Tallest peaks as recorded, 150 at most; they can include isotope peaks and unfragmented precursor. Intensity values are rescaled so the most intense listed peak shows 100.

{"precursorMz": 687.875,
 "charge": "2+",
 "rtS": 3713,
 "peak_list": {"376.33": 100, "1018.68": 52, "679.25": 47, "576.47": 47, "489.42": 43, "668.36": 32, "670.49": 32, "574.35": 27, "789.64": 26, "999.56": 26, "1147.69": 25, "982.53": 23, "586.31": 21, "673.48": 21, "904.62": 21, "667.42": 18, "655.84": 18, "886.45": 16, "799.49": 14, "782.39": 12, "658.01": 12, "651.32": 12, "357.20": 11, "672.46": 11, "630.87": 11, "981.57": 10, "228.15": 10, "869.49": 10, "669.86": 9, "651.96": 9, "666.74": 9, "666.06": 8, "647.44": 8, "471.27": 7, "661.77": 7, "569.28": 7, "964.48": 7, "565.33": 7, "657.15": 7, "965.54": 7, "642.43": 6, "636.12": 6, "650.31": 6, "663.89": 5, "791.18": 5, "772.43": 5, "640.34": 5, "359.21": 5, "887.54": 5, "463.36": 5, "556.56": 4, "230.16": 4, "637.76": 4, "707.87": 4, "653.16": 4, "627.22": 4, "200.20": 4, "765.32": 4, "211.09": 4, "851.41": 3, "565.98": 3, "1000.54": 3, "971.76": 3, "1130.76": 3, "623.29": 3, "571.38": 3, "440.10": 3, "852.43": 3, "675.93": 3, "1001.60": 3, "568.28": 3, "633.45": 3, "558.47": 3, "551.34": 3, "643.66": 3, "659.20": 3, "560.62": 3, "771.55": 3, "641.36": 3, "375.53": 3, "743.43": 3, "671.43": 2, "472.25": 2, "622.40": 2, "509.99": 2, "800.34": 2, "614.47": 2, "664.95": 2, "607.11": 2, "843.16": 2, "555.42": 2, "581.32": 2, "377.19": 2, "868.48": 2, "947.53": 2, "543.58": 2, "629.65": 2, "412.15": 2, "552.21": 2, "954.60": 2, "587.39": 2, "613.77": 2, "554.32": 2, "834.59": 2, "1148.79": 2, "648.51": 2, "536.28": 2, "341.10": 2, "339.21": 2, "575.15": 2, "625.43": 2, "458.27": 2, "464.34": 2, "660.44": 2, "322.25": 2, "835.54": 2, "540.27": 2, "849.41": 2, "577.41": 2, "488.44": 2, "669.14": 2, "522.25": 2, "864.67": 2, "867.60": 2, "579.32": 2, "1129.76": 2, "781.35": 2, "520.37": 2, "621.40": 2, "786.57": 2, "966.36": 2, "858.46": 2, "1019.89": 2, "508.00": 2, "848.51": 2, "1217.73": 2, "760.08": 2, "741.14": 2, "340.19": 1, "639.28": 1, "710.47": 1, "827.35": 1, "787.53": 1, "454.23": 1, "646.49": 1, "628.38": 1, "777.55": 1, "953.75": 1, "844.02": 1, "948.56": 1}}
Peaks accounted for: 376.33: y(1) +K[TMT6plex] | 489.42: y(2) +L | 576.47: y(3) +S | 789.64: y(5) +VN | 904.62: y(6) +D | 1018.68: y(7) +N | 1147.69: y(8) +E | 574.35: y(8)^2 | 630.87: y(9)^2 +L | 228.15: b(2) +NL | 357.20: b(3) +E | 471.27: b(4) +N | 586.31: b(5) +D | 799.49: b(7) +VN | 886.45: b(8) +S | 999.56: b(9) +L | 558.47: y(3)-18 | 672.46: y(4)-18 | 673.48: y(4)-17 | 771.55: y(5)-18 | 211.09: b(2)-17 | 568.28: b(5)-18 | 569.28: b(5)-17 | 667.42: b(6)-18 | 668.36: b(6)-17 | 782.39: b(7)-17 | 868.48: b(8)-18 | 869.49: b(8)-17 | 981.57: b(9)-18 | 982.53: b(9)-17 | 200.20: a(2) | 679.25: precursor-18^2 | 377.19: y(1) isotope | 472.25: b(4) isotope | 577.41: y(3) isotope | 587.39: b(5) isotope | 800.34: b(7) isotope | 1148.79: y(8) isotope
Top candidate: NLENDVNSLK[TMT6plex]
Confidence in the match: confident
Could also be: nothing close
Theoretical neutral mass: 1373.7353 Da
Matched intensity: 63%
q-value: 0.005
Protein: Rho-associated protein kinase 2 (ROCK2, O75116)
Location: 528-537
Precursor neutral mass: 1373.735 Da

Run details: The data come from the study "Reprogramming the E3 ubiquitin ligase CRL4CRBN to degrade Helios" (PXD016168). Organism(s): Homo sapiens. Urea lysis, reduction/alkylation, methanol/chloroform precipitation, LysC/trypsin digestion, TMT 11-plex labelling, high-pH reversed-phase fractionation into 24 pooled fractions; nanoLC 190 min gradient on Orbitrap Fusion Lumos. Sample conditions: run type: fraction series; strain: Jurkat; material: cells; health: T-cell acute lymphoblastic leukemia cell line; time: 4 hours; tmt channels: vehicle (DMSO) x3, ALV1 1 µM, ALV2 1 µM; fraction: 18. Proteins were digested with trypsin. Fragmentation was carried out by CID, with Orbitrap Fusion Lumos as the instrument. Fragments were measured at unit resolution, so match them within 0.5 m/z.